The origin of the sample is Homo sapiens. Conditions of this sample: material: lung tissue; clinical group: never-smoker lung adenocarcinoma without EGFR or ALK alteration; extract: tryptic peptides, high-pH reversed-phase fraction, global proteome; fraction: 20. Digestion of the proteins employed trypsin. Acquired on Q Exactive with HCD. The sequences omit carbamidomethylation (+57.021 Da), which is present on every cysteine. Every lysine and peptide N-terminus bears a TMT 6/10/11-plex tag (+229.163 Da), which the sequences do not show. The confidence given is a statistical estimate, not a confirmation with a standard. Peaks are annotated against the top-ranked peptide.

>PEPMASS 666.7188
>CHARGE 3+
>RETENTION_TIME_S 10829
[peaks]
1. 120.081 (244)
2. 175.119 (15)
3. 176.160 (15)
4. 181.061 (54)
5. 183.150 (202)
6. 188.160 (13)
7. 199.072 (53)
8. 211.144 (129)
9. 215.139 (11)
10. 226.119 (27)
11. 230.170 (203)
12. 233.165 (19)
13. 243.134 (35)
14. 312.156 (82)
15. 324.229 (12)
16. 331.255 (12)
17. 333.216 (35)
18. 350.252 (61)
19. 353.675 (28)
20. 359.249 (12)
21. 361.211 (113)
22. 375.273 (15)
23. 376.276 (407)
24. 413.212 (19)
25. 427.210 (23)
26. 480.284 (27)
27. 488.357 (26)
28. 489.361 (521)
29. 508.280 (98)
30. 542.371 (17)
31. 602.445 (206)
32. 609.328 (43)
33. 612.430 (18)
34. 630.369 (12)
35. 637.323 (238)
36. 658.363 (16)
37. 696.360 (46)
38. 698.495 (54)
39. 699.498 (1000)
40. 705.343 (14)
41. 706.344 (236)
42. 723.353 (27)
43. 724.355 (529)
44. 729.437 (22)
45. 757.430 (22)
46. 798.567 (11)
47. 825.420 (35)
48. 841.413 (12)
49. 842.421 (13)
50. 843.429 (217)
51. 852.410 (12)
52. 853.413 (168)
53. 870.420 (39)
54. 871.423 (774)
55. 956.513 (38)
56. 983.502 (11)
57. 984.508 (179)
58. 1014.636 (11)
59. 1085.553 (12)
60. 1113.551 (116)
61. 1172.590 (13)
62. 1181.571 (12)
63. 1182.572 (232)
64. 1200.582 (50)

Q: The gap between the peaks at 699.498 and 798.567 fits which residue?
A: gap=99.069; residue=valine (V); residue mass=99.068

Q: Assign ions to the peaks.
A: imm. F (120.081); int(PL-CO) (183.150); int(PL) (211.144); int(IE-CO) (215.139); tag ion (230.170); int(IE) (243.134); int(PLL) (324.229); a1 (333.216); y4++ (350.252); y1-NH3 (359.249); b1 (361.211); y1 (376.276); a2 (480.284); y2 (489.361); b2 (508.280); y3 (602.445); a3 (609.328); b3 (637.323); a4 (696.360); y4 (699.498); b4-H2O (706.344); b4 (724.355); y5 (798.567); a5 (843.429); b5-H2O (853.413); b5 (871.423); a6 (956.513); b6 (984.508); y7 (1014.636); a7 (1085.553); b7 (1113.551); a8 (1172.590); b8-H2O (1182.572); b8 (1200.582)

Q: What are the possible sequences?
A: MFESFIESVPLLK (firm)